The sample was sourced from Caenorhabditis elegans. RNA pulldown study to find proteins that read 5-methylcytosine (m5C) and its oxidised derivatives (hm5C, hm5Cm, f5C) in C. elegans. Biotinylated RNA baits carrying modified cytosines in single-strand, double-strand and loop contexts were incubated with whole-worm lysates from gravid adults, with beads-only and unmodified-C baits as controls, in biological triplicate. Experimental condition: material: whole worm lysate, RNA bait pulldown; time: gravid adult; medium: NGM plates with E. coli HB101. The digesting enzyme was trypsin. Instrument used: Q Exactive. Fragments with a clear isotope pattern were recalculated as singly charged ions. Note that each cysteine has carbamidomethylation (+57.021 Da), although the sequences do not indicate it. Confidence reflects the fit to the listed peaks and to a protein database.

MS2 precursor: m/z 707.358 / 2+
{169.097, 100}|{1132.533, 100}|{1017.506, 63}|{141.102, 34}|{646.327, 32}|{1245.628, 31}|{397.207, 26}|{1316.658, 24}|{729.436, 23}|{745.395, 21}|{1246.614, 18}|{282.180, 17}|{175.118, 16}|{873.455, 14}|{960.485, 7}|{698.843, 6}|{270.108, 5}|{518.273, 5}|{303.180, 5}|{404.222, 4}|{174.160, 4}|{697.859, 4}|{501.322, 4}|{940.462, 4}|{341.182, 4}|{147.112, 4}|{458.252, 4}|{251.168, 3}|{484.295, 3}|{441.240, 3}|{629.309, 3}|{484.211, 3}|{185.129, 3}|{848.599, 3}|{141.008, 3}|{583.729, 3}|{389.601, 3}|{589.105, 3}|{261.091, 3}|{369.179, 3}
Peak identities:
- 141.10: a2+
- 169.10: b2+
- 175.12: y1+
- 185.13: int(AI)
- 282.18: b3+
- 303.18: y2+
- 397.21: b4+
- 404.22: y3+
- 518.27: y4+
- 646.33: y5+
- 698.84: precursor-NH3++
- 745.40: y6+
- 873.46: y7+
- 960.49: y8+
- 1017.51: y9+
- 1132.53: y10+
- 1245.63: y11+
- 1316.66: y12+
Matches:
1) PAIDGSQVQNTQR | 0.99
Chemical formula: C57H96N20O22; Calculated mass: 1412.7008 Da; Bond coverage: 12 of 12; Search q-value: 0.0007; Termini: one end was not made by the enzyme